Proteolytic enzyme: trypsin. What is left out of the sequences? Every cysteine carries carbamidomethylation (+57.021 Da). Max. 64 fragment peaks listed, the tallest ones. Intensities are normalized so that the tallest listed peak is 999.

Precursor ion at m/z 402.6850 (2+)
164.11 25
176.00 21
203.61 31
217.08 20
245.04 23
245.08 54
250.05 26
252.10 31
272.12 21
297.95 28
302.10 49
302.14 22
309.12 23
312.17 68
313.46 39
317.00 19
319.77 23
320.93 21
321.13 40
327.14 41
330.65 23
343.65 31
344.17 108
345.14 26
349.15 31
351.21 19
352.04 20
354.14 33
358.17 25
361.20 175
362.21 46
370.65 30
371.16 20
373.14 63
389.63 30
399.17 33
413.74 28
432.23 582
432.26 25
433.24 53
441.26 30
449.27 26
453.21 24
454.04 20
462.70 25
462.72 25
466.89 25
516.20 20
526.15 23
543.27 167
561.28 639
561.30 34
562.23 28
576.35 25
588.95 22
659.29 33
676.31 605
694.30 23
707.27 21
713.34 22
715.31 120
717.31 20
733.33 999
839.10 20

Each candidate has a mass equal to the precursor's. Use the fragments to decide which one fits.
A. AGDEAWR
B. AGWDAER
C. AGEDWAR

Candidate A.

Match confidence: 99%
Matched peaks:
| m/z | ion |
|---|---|
| 217.08 | int. DE-CO |
| 245.08 | int. DE |
| 302.10 | int. GDE |
| 344.17 | y2-NH3 |
| 345.14 | a4 |
| 358.17 | y6-H2O²⁺ |
| 361.20 | y2 |
| 373.14 | b4 |
| 432.23 | y3 |
| 543.27 | y4-H2O |
| 561.28 | y4 |
| 659.29 | y5-NH3 |
| 676.31 | y5 |
| 715.31 | y6-H2O |
| 733.33 | y6 |